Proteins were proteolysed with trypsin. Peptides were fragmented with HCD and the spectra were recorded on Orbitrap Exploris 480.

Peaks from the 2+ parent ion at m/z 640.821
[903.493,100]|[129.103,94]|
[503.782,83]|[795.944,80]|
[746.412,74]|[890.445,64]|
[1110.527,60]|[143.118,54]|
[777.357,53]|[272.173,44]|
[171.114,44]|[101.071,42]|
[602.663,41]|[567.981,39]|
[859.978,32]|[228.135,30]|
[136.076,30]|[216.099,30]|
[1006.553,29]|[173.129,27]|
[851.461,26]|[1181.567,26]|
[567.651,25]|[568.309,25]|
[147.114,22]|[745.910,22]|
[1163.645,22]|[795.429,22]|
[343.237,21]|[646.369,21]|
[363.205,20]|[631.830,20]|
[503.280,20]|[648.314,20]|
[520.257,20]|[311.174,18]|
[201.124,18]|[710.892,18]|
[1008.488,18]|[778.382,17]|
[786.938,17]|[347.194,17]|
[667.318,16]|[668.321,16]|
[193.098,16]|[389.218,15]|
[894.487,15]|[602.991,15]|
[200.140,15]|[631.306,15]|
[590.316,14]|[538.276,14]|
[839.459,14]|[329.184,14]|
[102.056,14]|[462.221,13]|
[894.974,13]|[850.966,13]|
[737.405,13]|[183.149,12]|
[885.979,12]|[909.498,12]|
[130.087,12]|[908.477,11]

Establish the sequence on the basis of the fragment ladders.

The precursor appears at m/z 640.821 with charge 2+; its neutral mass is 1279.627 Da.

The y series is read from the C-terminus and starts from water plus a proton (19.018):
y 389.218: +370.200 = a gap, left open
y 520.257: +131.039 = M
y 648.314: +128.057 = Q
y 777.357: +129.043 = E
y 890.445: +113.088 = L/I
y 1110.527: +220.082 = a gap that fits G + Y (order open)
y 1181.567: +71.040 = A
From the last y ion up to MH+: 99.07 = V

b series | from N-terminus | start H+ (1.007):
b2 171.114: +170.107 = a gap that fits A + V, or G + L/I (order open)
b3 228.135: +57.021 = G

From b 228.135, y 890.445 and the neutral mass: 163.06 = Y

What the steps support is VAGYLEQM(370.200 Da); they leave the rest open. Read L as L or I.

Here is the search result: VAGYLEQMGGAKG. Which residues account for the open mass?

GGAKG weighs 370.196, for the gap of 370.200.
Whole peptide: calculated 1279.623 Da, measured 1279.627.

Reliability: 99%
Annotated peaks: y9+ (890.445); y11+ (1110.527); a2+ (143.118); y8+ (777.357); b2+ (171.114); immonium Q (101.071); b3+ (228.135); immonium Y (136.076); y12+ (1181.567); y7+ (648.314); y6+ (520.257); y5+ (389.218); a3+ (200.140); immonium E (102.056)